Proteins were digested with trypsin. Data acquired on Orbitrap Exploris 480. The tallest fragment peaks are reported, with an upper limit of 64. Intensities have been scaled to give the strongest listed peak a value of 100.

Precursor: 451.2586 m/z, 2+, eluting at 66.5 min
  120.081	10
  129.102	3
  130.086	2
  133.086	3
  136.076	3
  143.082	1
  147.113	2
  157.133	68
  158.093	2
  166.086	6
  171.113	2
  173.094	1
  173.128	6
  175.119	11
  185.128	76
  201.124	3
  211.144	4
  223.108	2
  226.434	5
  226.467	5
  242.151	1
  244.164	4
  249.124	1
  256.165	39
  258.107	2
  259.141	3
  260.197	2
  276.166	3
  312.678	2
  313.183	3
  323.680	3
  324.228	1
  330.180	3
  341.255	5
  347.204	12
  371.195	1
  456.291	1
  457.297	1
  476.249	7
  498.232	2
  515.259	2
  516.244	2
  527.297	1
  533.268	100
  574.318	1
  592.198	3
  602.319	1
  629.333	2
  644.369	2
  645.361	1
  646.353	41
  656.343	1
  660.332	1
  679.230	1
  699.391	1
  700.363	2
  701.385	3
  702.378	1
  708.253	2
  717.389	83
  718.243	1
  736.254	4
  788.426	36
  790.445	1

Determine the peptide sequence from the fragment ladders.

The precursor appears at m/z 451.2586 with charge 2+; its neutral mass is 900.503 Da.

Reading from the C-terminal end, the y series starts at water plus a proton (19.018):
y1 175.119: +156.101 = R
y2 276.166: +101.047 = T
y3 347.204: +71.038 = A
y4 476.249: +129.045 = E
y5 533.268: +57.019 = G
y6 646.353: +113.085 = L/I
y7 717.389: +71.036 = A
y8 788.426: +71.037 = A
From the end of the y ladder to the whole peptide (MH+): 113.08 = L/I

The b series is read from the N-terminus and starts from a proton (1.007):
b2 185.128: +184.121 = tentatively A + L/I, order unknown
b3 256.165: +71.037 = A

The assignment is LAAIGEATR, and calculation gives its mass as 900.503 Da. The ladders do not distinguish L from I.

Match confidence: 0.99
Explained peaks: {"175.119": "y(1)", "276.166": "y(2)", "347.204": "y(3)", "476.249": "y(4)", "533.268": "y(5)", "646.353": "y(6)", "323.680": "y(6)++", "717.389": "y(7)", "788.426": "y(8)", "185.128": "b(2)", "256.165": "b(3)", "158.093": "y(1)-NH3", "259.141": "y(2)-NH3", "330.180": "y(3)-NH3", "515.259": "y(5)-H2O", "516.244": "y(5)-NH3", "700.363": "y(7)-NH3", "157.133": "a(2)", "143.082": "AA internal", "171.113": "IG internal", "173.094": "AT internal", "242.151": "AIG internal", "258.107": "GEA internal", "371.195": "AIGE internal"}